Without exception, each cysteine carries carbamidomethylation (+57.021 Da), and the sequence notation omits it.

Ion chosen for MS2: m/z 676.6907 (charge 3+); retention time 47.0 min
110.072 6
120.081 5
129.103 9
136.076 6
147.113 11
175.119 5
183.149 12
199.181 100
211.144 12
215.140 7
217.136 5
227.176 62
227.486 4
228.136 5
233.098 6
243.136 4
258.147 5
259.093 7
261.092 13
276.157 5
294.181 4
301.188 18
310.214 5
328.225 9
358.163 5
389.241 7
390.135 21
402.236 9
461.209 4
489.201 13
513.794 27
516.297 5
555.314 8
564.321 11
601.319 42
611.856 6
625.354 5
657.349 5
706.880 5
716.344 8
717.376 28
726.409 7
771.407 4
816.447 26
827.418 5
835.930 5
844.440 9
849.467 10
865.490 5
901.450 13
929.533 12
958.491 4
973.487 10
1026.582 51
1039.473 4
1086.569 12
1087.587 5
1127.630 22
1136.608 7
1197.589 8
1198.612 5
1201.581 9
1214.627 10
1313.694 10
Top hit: IIMEEVVQLEKDPDLEK
Confidence in the match: secure
Close rivals: n/a
PTMs: none
Monoisotopic mass: 2027.0497 Da
Precursor error: +0.3 ppm
Share of listed intensity explained: 54%
Cleavages seen: 14 of 16
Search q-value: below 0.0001
From protein: Envoplakin (EVPL, E1B9N6)
Organism: Bos taurus
Peak labels:
129.103 → y1-H2O
147.113 → y1
199.181 → a2
215.140 → internal LE-CO
227.176 → b2
228.136 → internal VQ
233.098 → internal ME-CO
243.136 → internal LE
258.147 → y2-H2O
259.093 → internal EE
261.092 → internal ME
276.157 → y2
358.163 → internal EEV
389.241 → y3
390.135 → internal MEE
489.201 → internal MEEV
601.319 → y5
657.349 → y11(2+)
706.880 → y12(2+)
716.344 → y6
771.407 → y13(2+)
827.418 → y7-NH3
835.930 → y14(2+)
844.440 → y7
901.450 → y15(2+)
973.487 → y8
1086.569 → y9
1197.589 → y10-NH3
1214.627 → y10
1313.694 → y11
Likely interfering peptide: ILTPLVSLDTPGK, charge 2, m/z 677.40; its peaks: y3 301.188, b3 328.225, y4 402.236, y7 717.376, y8 816.447, y9 929.533, y10 1026.582, y11 1127.630

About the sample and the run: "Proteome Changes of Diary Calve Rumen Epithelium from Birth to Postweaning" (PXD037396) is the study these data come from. Material from Bos taurus was analysed. Recorded for this sample: strain: Holstein; material: rumen epithelium. Digestion of the proteins employed trypsin. Instrument used: Q Exactive HF. Fragmentation used: HCD.